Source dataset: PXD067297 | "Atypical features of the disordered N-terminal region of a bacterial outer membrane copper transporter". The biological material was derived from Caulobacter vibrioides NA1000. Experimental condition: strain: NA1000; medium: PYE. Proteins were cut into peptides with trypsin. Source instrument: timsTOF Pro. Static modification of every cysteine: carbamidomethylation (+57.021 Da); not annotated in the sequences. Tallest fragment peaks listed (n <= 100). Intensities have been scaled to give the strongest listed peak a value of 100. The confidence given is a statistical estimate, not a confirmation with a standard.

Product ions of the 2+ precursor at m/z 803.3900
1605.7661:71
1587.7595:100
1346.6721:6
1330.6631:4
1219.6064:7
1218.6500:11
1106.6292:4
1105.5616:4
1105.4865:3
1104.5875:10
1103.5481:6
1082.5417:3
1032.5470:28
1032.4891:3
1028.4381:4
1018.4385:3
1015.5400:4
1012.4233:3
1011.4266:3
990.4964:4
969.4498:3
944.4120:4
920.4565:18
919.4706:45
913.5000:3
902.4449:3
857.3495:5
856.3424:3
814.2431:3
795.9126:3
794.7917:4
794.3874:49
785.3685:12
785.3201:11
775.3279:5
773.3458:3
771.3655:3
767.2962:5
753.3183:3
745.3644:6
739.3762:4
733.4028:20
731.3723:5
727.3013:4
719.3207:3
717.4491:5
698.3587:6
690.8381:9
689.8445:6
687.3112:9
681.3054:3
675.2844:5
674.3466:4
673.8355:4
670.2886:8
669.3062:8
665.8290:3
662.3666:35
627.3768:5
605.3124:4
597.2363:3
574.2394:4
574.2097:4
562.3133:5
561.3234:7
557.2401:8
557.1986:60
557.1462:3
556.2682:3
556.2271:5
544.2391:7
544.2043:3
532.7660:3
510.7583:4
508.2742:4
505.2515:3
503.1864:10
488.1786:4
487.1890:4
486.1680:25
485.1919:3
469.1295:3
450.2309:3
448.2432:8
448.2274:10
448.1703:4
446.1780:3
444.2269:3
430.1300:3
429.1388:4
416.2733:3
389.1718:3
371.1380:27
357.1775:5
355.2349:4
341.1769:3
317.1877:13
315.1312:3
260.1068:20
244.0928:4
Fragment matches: y3 +AAR (317.1877); y4 +M (448.2274); y5 +L (561.3234); y6 +T (662.3666); y7 +A (733.4028); y9 +DA (919.4706); y10 +L (1032.5470); y13 +QDA (1346.6721); y13²⁺ (673.8355); b2 +QM (260.1068); b4 +QD (503.1864); b5 +A (574.2394); b6 +L (687.3112); b9 +DAA (944.4120); y9-NH3 (902.4449); y10-NH3 (1015.5400); y10-NH3²⁺ (508.2742); b3-NH3 (371.1380); b4-NH3 (486.1680); b5-H2O (556.2271); b5-NH3 (557.1986); b6-H2O (669.3062); b6-NH3 (670.2886); b7-NH3 (785.3201); b8-NH3 (856.3424); b10-NH3 (1028.4381); parent-H2O²⁺ (794.3874); parent (1605.7661); internal QD (244.0928); internal QDA (315.1312)
Best hit: QMQDALDAATLMAAR
ID confidence: 99%
Theoretical neutral mass: 1604.7651 Da
Precursor mass error: +0.2 ppm
Intensity explained: 55%
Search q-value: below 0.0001
Neutral mass: 1604.765 Da
Residues whose order the peaks leave open: Q1-M2, Q3-D4, D7-A8, A13-R15